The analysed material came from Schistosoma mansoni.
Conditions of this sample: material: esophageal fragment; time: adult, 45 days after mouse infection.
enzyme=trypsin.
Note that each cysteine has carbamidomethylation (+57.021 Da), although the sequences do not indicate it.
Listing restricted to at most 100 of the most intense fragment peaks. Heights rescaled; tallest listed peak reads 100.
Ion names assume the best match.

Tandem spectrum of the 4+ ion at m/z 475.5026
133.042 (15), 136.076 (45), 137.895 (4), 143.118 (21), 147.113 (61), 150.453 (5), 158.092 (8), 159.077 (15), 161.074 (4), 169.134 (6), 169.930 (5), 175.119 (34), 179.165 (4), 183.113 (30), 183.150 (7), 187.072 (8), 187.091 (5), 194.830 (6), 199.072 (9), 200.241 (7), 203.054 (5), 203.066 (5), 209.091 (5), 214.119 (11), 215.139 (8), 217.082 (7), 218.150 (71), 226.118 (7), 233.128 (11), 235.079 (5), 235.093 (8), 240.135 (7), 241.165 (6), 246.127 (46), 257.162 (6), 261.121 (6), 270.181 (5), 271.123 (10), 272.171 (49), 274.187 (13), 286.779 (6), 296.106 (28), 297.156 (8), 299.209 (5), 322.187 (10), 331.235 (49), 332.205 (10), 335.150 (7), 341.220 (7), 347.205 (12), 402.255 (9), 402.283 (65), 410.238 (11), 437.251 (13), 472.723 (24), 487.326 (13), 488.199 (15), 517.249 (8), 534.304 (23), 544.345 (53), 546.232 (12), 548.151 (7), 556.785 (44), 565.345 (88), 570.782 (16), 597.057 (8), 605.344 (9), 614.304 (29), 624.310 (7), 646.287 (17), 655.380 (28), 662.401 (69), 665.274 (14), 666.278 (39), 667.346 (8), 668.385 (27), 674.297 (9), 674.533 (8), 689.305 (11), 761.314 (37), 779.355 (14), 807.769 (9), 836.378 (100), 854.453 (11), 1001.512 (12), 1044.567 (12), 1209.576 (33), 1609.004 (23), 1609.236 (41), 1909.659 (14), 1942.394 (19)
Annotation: 147.113 y1 +K, 218.150 y2 +A, 331.235 y3 +I, 487.326 y5 +GV, 544.345 y6 +G, 546.232 b4, 674.297 b5 +Q, 472.723 b7++ +NR, 570.782 b9++ +PV, 614.304 b10++ +S, 655.380 y7-NH3, 668.385 y13-H2O++, 271.123 b2-NH3, 1209.576 b10-H2O, 214.119 internal GGV, 270.181 internal GVI, 341.220 internal GVIA
Proposed sequence: MREEQNRPVSQGGVIAK
Chance of being right: 0.99
Also possible: none in contention
Modifications: none
Molecular formula: C78H135N27O26S
Theoretical neutral mass: 1897.9792 Da
Error: +1.1 ppm
Intensity explained: 26%
Backbone bonds with an ion: 10 of 16
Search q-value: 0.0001
From protein: Secretory carrier-associated membrane protein (G4VH48)
Protein's organism: Schistosoma mansoni
Neutral mass: 1897.981 Da
Order not shown by the fragments: M1-E4, N6-R7, P8-V9, G13-V14